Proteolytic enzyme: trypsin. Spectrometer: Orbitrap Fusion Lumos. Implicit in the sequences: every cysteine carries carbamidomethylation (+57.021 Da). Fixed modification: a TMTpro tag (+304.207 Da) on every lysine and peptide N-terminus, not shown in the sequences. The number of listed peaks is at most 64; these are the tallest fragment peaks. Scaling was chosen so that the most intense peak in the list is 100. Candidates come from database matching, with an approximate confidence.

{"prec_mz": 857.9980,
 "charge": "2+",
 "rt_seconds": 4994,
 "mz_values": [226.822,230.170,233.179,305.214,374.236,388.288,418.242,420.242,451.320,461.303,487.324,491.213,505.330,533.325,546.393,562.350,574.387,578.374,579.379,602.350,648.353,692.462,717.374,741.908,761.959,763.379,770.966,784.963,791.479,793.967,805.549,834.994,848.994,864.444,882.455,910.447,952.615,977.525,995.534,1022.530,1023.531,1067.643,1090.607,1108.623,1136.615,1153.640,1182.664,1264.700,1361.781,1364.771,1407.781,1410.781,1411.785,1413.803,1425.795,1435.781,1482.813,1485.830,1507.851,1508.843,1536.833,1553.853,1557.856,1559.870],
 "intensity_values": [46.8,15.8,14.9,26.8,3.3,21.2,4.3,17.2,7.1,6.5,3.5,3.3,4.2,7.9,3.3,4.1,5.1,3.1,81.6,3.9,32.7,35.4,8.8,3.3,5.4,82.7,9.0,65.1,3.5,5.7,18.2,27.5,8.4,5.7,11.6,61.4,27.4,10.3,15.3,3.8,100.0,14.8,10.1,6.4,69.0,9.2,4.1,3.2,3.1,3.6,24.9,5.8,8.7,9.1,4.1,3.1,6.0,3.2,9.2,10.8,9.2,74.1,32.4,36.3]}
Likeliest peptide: S[Formyl]LDDFLIKQ
Reliability: very likely
Formula: C66[13C]14H129N13[15N]4O23 | Precursor mass error: +0.9 ppm | Share of listed intensity explained: 59% | Observed mass: 1713.981 Da | Residues the ladder does not order: none
Fragment matches: 305.214 whole tag | 420.242 b1 | 491.213 internal LDDF | 505.330 a2 | 533.325 b2 | 546.393 internal IK | 562.350 y2-NH3 | 579.379 y2 | 648.353 b3 | 692.462 y3 | 763.379 b4 | 784.963 b8(2+) | 805.549 y4 | 848.994 precursor-H2O(2+) | 882.455 a5 | 910.447 b5 | 952.615 y5 | 995.534 a6 | 1023.531 b6 | 1067.643 y6 | 1108.623 a7 | 1136.615 b7 | 1182.664 y7